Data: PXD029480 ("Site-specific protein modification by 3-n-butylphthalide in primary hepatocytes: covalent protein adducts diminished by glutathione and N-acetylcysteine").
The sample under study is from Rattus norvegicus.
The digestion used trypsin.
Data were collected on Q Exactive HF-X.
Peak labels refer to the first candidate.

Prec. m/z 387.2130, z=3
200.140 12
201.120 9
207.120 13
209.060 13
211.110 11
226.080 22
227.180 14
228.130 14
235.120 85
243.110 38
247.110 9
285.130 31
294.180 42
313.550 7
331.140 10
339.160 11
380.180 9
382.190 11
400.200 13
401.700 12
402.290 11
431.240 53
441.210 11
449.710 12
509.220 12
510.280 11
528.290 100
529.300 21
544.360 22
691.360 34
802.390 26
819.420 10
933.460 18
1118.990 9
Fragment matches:
294.180 → y2
431.240 → y3
528.290 → y4
691.360 → y5
819.420 → y6
933.460 → y7
510.280 → y4-H2O
802.390 → y6-NH3
401.700 → y6-NH3++
382.190 → int. PHF
Likeliest peptide: ILNQYPHFK
How sure: 99%
Could also be: -
Chemical formula: C56H82N14O13
Precursor mass error: -1.2 ppm
Intensity explained: 43%
Termini: one end was not made by the enzyme
Residues the ladder does not order: F8-K9